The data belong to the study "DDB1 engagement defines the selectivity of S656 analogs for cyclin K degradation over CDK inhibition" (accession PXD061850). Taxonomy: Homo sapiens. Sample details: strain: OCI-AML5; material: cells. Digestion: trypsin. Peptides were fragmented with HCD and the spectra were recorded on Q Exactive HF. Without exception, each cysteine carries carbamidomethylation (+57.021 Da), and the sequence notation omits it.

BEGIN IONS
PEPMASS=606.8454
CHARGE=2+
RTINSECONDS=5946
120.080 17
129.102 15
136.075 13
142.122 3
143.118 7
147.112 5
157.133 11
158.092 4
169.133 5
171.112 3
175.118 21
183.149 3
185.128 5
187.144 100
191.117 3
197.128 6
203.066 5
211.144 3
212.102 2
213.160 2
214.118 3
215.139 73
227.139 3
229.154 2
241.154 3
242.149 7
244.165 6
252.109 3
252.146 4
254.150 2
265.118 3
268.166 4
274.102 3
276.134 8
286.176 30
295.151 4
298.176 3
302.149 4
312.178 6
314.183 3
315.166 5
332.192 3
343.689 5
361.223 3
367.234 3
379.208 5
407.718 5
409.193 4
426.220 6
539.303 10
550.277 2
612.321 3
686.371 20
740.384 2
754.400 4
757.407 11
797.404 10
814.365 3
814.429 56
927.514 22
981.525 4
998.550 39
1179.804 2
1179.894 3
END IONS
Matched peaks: 175.118: y1 +R, 312.178: y2 +H, 426.220: y3 +N, 539.303: y4 +L, 686.371: y5 +F, 343.689: y5++, 757.407: y6 +A, 379.208: y6++, 814.429: y7 +G, 407.718: y7++, 927.514: y8 +L, 998.550: y9 +A, 215.139: b2 +TL, 286.176: b3 +A, 158.092: y1-NH3, 295.151: y2-NH3, 409.193: y3-NH3, 740.384: y6-NH3, 797.404: y7-NH3, 981.525: y9-NH3, 197.128: b2-H2O, 268.166: b3-H2O, 187.144: a2, 143.118: internal-LG-CO, 157.133: internal-LA-CO, 171.112: internal-LG, 185.128: internal-LA, 242.149: internal-ALG, 252.109: internal-NH, 276.134: internal-GAF, 120.080: imm. F
Candidate: TLALGAFLNHR
Certainty: 99%
Elemental formula: C55H89N17O14
Monoisotopic mass: 1211.6775 Da
Precursor error: -1.0 ppm
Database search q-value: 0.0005
Species: Homo sapiens
Order not shown by the fragments: T1-L2